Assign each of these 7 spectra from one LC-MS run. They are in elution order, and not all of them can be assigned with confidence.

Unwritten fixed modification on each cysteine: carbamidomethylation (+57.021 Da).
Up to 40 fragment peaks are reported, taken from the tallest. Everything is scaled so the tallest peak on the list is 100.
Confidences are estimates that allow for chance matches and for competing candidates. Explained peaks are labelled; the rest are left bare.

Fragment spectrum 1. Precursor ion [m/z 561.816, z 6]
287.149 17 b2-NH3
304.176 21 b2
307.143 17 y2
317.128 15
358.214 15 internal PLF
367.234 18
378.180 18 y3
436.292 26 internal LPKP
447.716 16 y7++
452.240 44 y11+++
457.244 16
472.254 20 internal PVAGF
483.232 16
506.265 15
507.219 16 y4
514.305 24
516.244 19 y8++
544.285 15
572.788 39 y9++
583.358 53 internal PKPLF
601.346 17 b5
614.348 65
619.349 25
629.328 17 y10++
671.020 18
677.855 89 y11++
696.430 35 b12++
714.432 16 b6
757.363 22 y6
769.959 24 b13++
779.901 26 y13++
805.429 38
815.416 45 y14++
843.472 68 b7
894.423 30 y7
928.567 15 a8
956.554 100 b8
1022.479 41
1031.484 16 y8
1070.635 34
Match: FRPLSLELPKPLFPVAGFPIIHHHIEACK selected as M+2
Estimated confidence: 99%
Next best: none in contention
Mods: only the fixed ones
Monoisotopic mass: 3362.8478 Da
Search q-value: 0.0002
Species: Nematostella vectensis

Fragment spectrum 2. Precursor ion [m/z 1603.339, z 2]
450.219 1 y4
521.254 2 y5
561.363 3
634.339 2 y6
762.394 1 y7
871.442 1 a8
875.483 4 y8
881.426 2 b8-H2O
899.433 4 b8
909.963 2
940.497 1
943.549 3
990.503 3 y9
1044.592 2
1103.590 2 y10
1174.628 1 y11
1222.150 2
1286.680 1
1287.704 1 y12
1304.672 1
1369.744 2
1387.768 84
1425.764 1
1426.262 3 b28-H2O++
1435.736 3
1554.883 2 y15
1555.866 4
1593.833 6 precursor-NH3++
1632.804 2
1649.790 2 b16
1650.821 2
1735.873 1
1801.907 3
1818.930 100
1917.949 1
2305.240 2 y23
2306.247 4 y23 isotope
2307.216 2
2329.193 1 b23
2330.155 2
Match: NFTQIASHPGLHSASTPGILALDLQLADTSK selected as M+2
Estimated confidence: 90%
Next best: none in contention
Mods: none
Monoisotopic mass: 3202.6622 Da
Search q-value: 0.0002
Species: Nematostella vectensis

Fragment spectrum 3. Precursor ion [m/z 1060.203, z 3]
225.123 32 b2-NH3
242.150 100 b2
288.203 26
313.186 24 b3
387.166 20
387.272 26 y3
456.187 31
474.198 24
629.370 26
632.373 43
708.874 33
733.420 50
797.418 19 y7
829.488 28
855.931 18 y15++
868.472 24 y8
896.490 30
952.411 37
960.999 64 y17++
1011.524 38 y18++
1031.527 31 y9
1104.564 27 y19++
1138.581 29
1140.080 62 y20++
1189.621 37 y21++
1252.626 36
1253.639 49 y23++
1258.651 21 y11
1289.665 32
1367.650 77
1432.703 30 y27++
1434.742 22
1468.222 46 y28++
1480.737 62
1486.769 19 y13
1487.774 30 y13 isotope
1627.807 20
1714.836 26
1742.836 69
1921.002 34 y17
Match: LQAGDDAGAVAWTPISHDLNLYASHADIVR selected as M+2
Estimated confidence: 99%
Next best: none in contention
Mods: none
Monoisotopic mass: 3175.5687 Da
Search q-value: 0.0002
Species: Nematostella vectensis

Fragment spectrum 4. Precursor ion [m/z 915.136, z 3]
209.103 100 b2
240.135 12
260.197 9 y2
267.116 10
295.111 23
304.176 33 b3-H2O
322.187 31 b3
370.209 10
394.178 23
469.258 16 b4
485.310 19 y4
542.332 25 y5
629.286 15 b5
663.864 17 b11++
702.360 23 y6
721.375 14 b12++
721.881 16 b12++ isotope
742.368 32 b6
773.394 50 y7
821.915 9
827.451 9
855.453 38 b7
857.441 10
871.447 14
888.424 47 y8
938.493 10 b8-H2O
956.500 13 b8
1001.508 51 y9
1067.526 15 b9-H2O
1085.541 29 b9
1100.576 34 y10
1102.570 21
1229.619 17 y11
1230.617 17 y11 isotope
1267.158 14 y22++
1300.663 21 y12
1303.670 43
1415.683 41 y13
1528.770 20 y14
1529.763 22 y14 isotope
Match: HAIFCLLTEKIDAEVLDACGPQLK selected as M+2
Estimated confidence: 99%
Next best: none in contention
Mods: only the fixed ones
Monoisotopic mass: 2740.3928 Da
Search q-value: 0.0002
Species: Nematostella vectensis

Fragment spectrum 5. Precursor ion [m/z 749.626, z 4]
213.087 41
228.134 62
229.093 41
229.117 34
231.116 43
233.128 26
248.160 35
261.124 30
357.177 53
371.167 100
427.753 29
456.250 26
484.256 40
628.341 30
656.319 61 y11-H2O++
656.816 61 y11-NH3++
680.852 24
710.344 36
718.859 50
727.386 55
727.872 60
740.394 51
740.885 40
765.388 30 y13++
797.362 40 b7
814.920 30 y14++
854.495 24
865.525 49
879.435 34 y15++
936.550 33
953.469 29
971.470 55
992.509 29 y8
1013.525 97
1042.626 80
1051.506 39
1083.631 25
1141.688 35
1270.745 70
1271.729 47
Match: LHADCSLPDLLEVLSEAHEYSELPVR selected as M+3
Estimated confidence: 60%
Next best: none in contention

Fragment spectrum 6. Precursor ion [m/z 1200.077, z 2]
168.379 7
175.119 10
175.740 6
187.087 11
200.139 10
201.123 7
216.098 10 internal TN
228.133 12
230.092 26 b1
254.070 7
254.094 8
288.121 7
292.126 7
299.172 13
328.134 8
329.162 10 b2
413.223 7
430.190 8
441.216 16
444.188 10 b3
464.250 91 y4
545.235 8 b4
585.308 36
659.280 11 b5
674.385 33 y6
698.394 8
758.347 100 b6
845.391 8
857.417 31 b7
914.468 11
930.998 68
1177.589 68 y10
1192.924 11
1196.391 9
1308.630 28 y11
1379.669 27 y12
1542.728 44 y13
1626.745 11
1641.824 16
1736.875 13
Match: [+43.0058]-WVDTNVVYAMPYDQPIPGYK
Estimated confidence: 90%
Next best: none in contention
Mods: carbamylation on the N-terminus
Monoisotopic mass: 2398.1304 Da
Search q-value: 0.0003
Species: Nematostella vectensis

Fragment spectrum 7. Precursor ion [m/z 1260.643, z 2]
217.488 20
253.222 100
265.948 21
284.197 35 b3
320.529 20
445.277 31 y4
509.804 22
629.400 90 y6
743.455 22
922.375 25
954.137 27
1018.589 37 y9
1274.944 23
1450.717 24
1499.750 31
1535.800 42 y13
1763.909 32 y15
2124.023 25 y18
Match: LGIINDMDLCQ[+0.9840]EVFEIALGQLK
Estimated confidence: 75%
Next best: LGIIN[+0.9840]DMDLCQEVFEIALGQLK (5%)

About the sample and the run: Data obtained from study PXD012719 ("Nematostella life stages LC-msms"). Organism(s): Nematostella vectensis. Protease for the digest: trypsin. Acquired on Q Exactive with HCD.